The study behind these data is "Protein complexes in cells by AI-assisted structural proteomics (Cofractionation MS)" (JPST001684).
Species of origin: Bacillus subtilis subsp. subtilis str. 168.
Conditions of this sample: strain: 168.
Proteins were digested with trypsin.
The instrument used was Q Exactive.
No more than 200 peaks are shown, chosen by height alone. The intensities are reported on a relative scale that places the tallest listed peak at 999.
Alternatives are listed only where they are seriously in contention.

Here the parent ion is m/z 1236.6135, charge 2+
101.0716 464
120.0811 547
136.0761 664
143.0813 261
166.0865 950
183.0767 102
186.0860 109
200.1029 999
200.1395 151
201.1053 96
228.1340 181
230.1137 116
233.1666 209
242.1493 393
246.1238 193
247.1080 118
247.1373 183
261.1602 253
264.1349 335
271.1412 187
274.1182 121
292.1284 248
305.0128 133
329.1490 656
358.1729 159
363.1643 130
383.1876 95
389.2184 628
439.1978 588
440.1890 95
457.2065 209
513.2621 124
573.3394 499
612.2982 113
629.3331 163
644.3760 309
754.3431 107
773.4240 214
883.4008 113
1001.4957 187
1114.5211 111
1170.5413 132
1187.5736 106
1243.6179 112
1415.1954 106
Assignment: FLQLAAENNWTVANLTSAAQYF [fairly high, 90%]
Formula: C114H166N28O34
Precursor error: +0.1 ppm
Source protein: 2-oxoglutarate dehydrogenase E1 component (odhA, P23129)
Taxon: Bacillus subtilis
Ion assignments:
y1 166.0865
y2 329.1490
y3 457.2065
b2 261.1602
b3 389.2184
b5 573.3394
b6 644.3760
b7 773.4240
b9 1001.4957
b10 1187.5736
y3-H2O 439.1978
y3-NH3 440.1890
b10-NH3 1170.5413
a2 233.1666
internal-AA 143.0813
internal-AN 186.0860
internal-AQ 200.1029
internal-NL-CO 200.1395
internal-NL 228.1340
internal-SAA 230.1137
internal-LQ 242.1493
internal-QY-CO 264.1349
internal-AAQ 271.1412
internal-QY 292.1284
internal-SAAQ 358.1729
internal-AQY 363.1643
immonium Q 101.0716
immonium F 120.0811
immonium Y 136.0761
internal-AQ isotope 201.1053